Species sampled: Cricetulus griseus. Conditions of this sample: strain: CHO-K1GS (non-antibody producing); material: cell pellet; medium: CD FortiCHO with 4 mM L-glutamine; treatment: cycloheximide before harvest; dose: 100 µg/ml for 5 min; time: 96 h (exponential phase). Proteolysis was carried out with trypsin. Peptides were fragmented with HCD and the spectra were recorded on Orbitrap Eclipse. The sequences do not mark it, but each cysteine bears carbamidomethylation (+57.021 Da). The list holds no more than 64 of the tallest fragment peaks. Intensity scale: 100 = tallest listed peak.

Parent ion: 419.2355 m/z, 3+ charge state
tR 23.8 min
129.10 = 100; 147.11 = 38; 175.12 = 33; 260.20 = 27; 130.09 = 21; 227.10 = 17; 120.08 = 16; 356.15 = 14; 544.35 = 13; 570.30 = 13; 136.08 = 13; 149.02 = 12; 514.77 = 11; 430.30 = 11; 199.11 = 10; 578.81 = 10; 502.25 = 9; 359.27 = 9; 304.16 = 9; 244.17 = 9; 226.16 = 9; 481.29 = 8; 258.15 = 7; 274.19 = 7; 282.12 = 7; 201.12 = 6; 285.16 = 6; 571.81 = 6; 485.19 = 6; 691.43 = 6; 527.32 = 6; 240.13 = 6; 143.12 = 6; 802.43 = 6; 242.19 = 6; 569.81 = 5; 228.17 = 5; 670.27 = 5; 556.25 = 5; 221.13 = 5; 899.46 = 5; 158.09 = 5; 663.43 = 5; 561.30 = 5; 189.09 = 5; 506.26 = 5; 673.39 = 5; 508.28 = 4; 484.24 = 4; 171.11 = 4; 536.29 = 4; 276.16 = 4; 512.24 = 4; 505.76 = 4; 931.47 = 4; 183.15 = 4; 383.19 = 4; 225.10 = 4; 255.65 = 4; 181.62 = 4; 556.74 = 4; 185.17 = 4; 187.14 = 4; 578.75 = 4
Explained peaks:
ion	m/z
y1-18	129.10
y1-17	130.09
y1	147.11
b2	228.17
y2-18	242.19
y2	260.20
int. NAV	285.16
int. PEE	356.15
y3	359.27
y4	430.30
int. KPEE	484.24
int. PEEE	485.19
y9-18^2	505.76
y9-17^2	506.26
y9^2	514.77
y5-17	527.32
y5	544.35
y10-18^2	569.81
y10-17^2	570.30
y10^2	578.81
int. PEEENA	670.27
y6	673.39
y7	802.43
y8	931.47
Proposed peptide: VKPEEENAVLK (almost certain)
PTMs: none; Chemical formula: C55H94N14O19; Calculated monoisotopic mass: 1254.6820 Da; Matched intensity: 54%; Bonds covered: 10 of 10; Observed mass: 1254.685 Da; Order not shown by the fragments: none